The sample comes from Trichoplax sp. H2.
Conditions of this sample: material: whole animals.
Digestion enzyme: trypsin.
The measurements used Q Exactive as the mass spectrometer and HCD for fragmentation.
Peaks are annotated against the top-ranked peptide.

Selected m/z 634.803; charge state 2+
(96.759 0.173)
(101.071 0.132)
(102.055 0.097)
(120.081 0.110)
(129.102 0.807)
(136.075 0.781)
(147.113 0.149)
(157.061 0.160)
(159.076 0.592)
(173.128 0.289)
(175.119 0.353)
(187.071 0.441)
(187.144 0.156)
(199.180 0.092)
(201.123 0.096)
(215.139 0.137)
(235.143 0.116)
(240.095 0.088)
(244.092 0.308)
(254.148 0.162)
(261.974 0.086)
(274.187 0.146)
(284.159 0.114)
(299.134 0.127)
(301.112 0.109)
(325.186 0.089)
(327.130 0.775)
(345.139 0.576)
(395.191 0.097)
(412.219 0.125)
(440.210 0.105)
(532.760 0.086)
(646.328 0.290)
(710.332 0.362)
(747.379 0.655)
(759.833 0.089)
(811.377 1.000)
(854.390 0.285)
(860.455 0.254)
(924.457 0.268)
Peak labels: 175.119 -> y1, 710.332 -> y6, 811.377 -> y7, 924.457 -> y8, 187.071 -> b2, 244.092 -> b3, 345.139 -> b4, 646.328 -> y6-CH4SO, 747.379 -> y7-CH4SO, 532.760 -> y10-H2O^2+, 327.130 -> b4-H2O, 440.210 -> b5-H2O, 159.076 -> a2, 173.128 -> internal TV-CO, 187.144 -> internal TI-CO, 201.123 -> internal TV, 215.139 -> internal TI
First choice: DAGTITGM[+15.9949]TVMR - tentative, 60%; or DAGTITGMTVM[+15.9949]R - tentative, 40%
Same sequence; the site is what is uncertain.
Observed mass: 1267.591 Da